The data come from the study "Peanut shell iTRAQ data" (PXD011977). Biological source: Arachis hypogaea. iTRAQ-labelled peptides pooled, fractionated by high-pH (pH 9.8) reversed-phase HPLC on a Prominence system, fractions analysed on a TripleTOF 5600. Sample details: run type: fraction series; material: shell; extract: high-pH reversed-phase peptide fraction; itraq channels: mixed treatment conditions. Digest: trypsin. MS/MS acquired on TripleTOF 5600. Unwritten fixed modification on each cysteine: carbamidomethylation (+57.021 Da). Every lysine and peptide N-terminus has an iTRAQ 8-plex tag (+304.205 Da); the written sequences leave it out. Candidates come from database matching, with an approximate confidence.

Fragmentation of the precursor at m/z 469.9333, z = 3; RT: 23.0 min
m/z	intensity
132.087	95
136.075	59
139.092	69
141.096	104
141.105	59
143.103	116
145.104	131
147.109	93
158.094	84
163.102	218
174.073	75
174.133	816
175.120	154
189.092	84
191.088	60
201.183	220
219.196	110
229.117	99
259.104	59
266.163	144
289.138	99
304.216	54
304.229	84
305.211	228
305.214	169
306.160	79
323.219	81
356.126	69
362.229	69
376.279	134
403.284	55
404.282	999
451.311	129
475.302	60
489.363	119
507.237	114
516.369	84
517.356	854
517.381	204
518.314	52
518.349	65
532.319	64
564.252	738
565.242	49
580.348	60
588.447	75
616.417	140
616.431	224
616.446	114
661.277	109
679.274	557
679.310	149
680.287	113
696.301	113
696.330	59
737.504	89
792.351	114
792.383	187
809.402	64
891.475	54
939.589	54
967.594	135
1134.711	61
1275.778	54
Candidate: VLVIDGGGSMR
ID confidence: near certain
Modifications: only the fixed ones; Monoisotopic mass: 1406.7858 Da; Mass error: -5.5 ppm; Bond coverage: 8 of 10; Order not shown by the fragments: G7-S9
Identified fragments:
132.087	95	?
136.075	59	?
139.092	69	?
141.096	104	?
141.105	59	?
143.103	116	?
145.104	131	?
147.109	93	?
158.094	84	y1-NH3
163.102	218	?
174.073	75	?
174.133	816	?
175.120	154	y1
189.092	84	?
191.088	60	?
201.183	220	?
219.196	110	?
229.117	99	int ID
259.104	59	int GGGS
266.163	144	?
289.138	99	y2-NH3
304.216	54	?
304.229	84	?
305.211	228	tag ion
305.214	169	?
306.160	79	y2
323.219	81	?
356.126	69	?
362.229	69	?
376.279	134	a1
403.284	55	?
404.282	999	b1
451.311	129	?
475.302	60	?
489.363	119	a2
507.237	114	y5
516.369	84	?
517.356	854	b2
517.381	204	?
518.314	52	?
518.349	65	?
532.319	64	?
564.252	738	y6
565.242	49	?
580.348	60	?
588.447	75	a3
616.417	140	?
616.431	224	b3
616.446	114	?
661.277	109	y7-H2O
679.274	557	y7
679.310	149	?
680.287	113	?
696.301	113	?
696.330	59	?
737.504	89	?
792.351	114	y8
792.383	187	?
809.402	64	?
891.475	54	?
939.589	54	?
967.594	135	?
1134.711	61	?
1275.778	54	?